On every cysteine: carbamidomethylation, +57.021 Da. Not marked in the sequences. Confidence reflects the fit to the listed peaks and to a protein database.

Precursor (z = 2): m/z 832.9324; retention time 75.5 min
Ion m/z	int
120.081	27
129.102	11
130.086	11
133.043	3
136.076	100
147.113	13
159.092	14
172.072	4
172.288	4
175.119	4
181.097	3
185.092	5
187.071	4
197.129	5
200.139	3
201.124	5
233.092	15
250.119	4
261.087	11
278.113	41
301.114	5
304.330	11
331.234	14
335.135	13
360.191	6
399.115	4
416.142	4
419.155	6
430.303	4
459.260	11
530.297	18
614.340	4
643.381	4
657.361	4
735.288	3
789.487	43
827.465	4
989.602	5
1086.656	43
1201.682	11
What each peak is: 147.113: y1 +K | 331.234: y3 +AI | 430.303: y4 +V | 789.487: y7 +PVY | 989.602: y9 +SL | 1086.656: y10 +P | 1201.682: y11 +D | 278.113: b2 +YN | 335.135: b3 +G | 129.102: y1-H2O | 130.086: y1-NH3 | 261.087: b2-NH3 | 250.119: a2 | 172.072: internal NG | 185.092: internal PS | 187.071: internal GE | 197.129: internal PV | 201.124: internal SL | 301.114: internal NGE | 360.191: internal PVY | 416.142: internal NGED | 459.260: internal PVYV | 530.297: internal PVYVA | 643.381: internal PVYVAI | 657.361: internal PSLPVY | 136.076: imm. Y
Peptide matches:
1) YNGEDPSLPVYVAIK: 99%
Share of listed intensity explained: 79%
Precursor neutral mass: 1663.850 Da
Order not shown by the fragments: Y1-N2, S7-L8, P9-Y11, A13-I14

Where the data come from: Proteins were digested with trypsin. The mass spectrometer was Q Exactive.